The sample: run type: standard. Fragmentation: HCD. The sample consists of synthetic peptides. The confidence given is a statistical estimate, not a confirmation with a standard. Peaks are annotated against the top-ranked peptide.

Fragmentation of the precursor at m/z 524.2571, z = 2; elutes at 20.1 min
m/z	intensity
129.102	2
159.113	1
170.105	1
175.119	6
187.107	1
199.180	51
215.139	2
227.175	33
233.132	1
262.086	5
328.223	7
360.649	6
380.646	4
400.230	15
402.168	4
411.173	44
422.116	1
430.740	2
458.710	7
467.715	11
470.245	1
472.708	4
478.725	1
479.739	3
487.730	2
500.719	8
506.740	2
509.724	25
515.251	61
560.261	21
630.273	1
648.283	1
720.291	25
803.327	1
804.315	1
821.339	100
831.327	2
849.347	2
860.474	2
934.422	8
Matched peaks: 175.119 is y(1), 400.230 is y(3), 560.261 is y(4), 720.291 is y(5), 360.649 is y(5)^2+, 821.339 is y(6), 411.173 is y(6)^2+, 934.422 is y(7), 467.715 is y(7)^2+, 227.175 is b(2), 328.223 is b(3), 648.283 is b(5), 803.327 is y(6)-H2O, 804.315 is y(6)-NH3, 402.168 is y(6)-H2O^2+, 458.710 is y(7)-H2O^2+, 470.245 is b(4)-H2O, 630.273 is b(5)-H2O, 199.180 is a(2), 515.251 is parent-H2O^2+, 215.139 is internal LT, 262.086 is internal TC[Carbamidomethyl], 422.116 is internal TC[Carbamidomethyl]C[Carbamidomethyl]
Top candidate: LLTC[Carbamidomethyl]C[Carbamidomethyl]PQR - 99%
Modified residues: carbamidomethylation on C4 and carbamidomethylation on C5
Formula: C42H74N14O13S2
Calculated monoisotopic mass: 1046.5001 Da
Error: -0.5 ppm
Intensity explained: 87%
Residues the ladder does not order: P6-Q7